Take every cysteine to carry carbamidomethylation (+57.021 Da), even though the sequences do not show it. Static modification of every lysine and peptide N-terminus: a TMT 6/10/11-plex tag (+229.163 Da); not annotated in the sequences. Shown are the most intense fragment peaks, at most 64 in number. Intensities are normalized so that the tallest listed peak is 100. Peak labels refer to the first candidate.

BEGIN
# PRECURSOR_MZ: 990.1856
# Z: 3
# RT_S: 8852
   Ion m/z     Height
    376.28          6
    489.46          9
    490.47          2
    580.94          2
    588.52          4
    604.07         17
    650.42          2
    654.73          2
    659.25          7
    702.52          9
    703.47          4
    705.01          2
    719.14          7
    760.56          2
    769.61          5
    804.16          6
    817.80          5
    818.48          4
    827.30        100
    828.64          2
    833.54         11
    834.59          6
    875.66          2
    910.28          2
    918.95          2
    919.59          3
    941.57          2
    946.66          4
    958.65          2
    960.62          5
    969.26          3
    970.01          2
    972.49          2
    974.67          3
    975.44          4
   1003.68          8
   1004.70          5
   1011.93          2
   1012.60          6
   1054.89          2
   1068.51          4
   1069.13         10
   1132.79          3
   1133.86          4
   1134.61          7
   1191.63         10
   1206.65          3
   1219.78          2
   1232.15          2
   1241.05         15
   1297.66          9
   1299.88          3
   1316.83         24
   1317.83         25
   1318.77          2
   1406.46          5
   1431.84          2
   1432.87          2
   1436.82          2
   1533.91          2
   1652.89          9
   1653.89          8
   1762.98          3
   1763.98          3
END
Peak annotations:
| m/z | ion |
|---|---|
| 376.28 | y1 |
| 489.46 | y2 |
| 490.47 | y2 M+1 |
| 588.52 | y3 |
| 604.07 | b6 2+ |
| 702.52 | y4 |
| 703.47 | y4 M+1 |
| 719.14 | b8 2+ |
| 769.61 | b9 2+ |
| 827.30 | b10 2+ |
| 833.54 | y5 |
| 834.59 | y5 M+1 |
| 875.66 | b11 2+ |
| 946.66 | y6 |
| 974.67 | b13-H2O 2+ |
| 1003.68 | y7 |
| 1004.70 | y7 M+1 |
| 1068.51 | b15 2+ |
| 1132.79 | y8 |
| 1206.65 | b6 |
| 1219.78 | y9 |
| 1241.05 | b18 2+ |
| 1316.83 | y10 |
| 1317.83 | y10 M+1 |
| 1431.84 | y11 |
| 1432.87 | y11 M+1 |
| 1436.82 | b8 |
| 1652.89 | b10 |
| 1653.89 | b10 M+1 |
| 1762.98 | y14 |
| 1763.98 | y14 M+1 |
Peptide call: EKPS[+27.9949]YDTETDPSEGLMNVLK
Reliability: likely
Observed mass: 2967.535 Da

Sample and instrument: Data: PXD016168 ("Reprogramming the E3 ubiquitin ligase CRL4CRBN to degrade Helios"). Sample organism: Homo sapiens. Conditions of this sample: run type: fraction series; strain: Jurkat; material: cells; health: T-cell acute lymphoblastic leukemia cell line; time: 4 hours; tmt channels: vehicle (DMSO) x3, ALV1 1 µM, ALV2 1 µM; fraction: 16. Enzyme used for proteolysis: trypsin. MS2 spectra: CID, acquired on Orbitrap Fusion Lumos. MS2 resolution: low (0.5 m/z tolerance).